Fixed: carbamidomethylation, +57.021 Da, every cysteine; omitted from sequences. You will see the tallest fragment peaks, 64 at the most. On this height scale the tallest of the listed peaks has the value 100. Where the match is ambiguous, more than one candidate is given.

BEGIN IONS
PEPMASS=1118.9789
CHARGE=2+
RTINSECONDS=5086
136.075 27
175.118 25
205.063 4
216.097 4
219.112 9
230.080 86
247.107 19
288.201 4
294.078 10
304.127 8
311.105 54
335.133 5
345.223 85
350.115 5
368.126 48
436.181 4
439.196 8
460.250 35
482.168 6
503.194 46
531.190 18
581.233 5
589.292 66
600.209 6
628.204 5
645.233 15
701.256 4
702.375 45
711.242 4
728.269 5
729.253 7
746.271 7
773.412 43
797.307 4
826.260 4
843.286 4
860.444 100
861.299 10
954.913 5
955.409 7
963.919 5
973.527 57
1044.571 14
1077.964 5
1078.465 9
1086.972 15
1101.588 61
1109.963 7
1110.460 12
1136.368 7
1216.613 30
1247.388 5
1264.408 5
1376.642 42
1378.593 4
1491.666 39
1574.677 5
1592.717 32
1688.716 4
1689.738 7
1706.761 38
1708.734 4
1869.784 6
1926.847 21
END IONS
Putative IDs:
  YM(ox)GYNTDCDGALSAIEDGLR	99%
Molecular formula: C92H141N25O36S2
Matched intensity: 86%
Bonds covered: 18 of 19
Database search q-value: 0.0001
Precursor neutral mass: 2235.943 Da
Order not fixed by the main ion series: Y1-M2
Marked peaks: 175.118 -> y1 | 288.201 -> y2 | 345.223 -> y3 | 460.250 -> y4 | 589.292 -> y5 | 702.375 -> y6 | 773.412 -> y7 | 860.444 -> y8 | 973.527 -> y9 | 1044.571 -> y10 | 1101.588 -> y11 | 1216.613 -> y12 | 1376.642 -> y13 | 1491.666 -> y14 | 1592.717 -> y15 | 1706.761 -> y16 | 1926.847 -> y18 | 963.919 -> y18++ | 311.105 -> b2 | 368.126 -> b3 | 531.190 -> b4 | 645.233 -> b5 | 861.299 -> b7 | 1136.368 -> b9 | 1264.408 -> b11 | 1689.738 -> y16-NH3 | 954.913 -> y18-H2O++ | 955.409 -> y18-NH3++ | 247.107 -> b2-CH4SO | 304.127 -> b3-CH4SO | 350.115 -> b3-H2O | 581.233 -> b5-CH4SO | 628.204 -> b5-NH3 | 728.269 -> b6-H2O | 729.253 -> b6-NH3 | 797.307 -> b7-CH4SO | 1247.388 -> b11-NH3 | 503.194 -> a4 | 1086.972 -> prec-CH4SO++ | 1109.963 -> prec-H2O++ | 1110.460 -> prec-NH3++ | 205.063 -> int M(ox)G | 216.097 -> int NT | 335.133 -> int GYN | 436.181 -> int GYNT | 482.168 -> int M(ox)GYN | 136.075 -> imm(Y)

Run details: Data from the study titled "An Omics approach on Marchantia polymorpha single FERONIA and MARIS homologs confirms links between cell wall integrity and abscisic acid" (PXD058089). The material is from Marchantia polymorpha. Sample details: run type: fraction series; material: thallus with rhizoids; pooled conditions: Tak-1, Tak-2, Mpfer-1, Mpmri-1; extract: strong cation exchange fractionation; fraction: SCX fraction 6. Digest: trypsin. These are HCD spectra acquired on Q Exactive Plus.